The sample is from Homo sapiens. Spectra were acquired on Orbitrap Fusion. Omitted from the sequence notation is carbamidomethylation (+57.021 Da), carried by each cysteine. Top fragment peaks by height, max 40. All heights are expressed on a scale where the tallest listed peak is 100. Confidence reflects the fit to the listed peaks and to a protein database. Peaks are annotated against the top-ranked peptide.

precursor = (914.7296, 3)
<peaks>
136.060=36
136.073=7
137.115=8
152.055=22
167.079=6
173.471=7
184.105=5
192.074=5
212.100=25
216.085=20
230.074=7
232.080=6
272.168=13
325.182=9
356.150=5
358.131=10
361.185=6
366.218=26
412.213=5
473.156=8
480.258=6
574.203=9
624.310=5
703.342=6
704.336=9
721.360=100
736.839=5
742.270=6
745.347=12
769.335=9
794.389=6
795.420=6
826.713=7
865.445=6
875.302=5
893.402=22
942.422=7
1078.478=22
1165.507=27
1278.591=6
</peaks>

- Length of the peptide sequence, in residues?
  25 residues.

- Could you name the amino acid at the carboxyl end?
  It is lysine (K).

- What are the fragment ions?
  136.073 = imm(Y) | 137.115 = y1-H2O+ | 184.105 = internal NP-CO | 212.100 = internal NP | 230.074 = b2+ | 325.182 = internal PNL | 356.150 = internal PGSN | 358.131 = b3+ | 361.185 = y7++ | 366.218 = y3+ | 412.213 = internal PNLS | 473.156 = b4+ | 480.258 = y4+ | 574.203 = b5+ | 624.310 = y6+ | 703.342 = y7-H2O+ | 704.336 = y7-NH3+ | 721.360 = y7+ | 736.839 = y15-NH3++ | 742.270 = b6-H2O+ | 745.347 = y15++ | 875.302 = b7+ | 893.402 = y9+ | 1078.478 = y11+ | 1165.507 = y12+ | 1278.591 = y13+

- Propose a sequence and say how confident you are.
  NDQDTWDYTNPNLSGQGDPGSNPNK(+8) (0.99)